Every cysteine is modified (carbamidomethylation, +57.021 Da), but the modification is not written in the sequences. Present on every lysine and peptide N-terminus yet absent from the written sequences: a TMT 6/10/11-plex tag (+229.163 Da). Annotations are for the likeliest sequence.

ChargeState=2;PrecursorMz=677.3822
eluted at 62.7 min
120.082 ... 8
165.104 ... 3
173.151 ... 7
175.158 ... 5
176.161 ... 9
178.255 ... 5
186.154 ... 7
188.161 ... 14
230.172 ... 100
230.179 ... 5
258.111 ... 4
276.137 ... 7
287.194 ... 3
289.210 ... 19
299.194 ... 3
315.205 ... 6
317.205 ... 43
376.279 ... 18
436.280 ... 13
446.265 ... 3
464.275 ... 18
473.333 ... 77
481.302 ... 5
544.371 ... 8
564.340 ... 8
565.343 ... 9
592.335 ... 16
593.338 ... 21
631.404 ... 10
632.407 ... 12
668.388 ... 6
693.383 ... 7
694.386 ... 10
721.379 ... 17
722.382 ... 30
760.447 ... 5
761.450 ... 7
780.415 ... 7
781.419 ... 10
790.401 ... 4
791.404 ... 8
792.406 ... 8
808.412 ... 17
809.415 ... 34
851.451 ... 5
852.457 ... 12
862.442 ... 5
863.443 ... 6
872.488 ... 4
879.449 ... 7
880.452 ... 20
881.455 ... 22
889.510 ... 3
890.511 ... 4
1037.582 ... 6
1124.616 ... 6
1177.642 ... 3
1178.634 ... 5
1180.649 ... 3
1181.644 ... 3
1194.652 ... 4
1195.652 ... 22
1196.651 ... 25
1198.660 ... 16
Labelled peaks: no ion series assigned
Matches: no confident match
Neutral mass: 1352.750 Da

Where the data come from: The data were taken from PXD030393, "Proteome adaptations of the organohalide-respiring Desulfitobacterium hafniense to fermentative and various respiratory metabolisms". Sample organism: Desulfitobacterium hafniense DCB-2. Sample details: strain: DCB-2; material: cells; extract: OFF-Gel peptide fraction; fraction: 07. For digestion, trypsin was used. MS/MS on Orbitrap Fusion Lumos, fragmentation by HCD.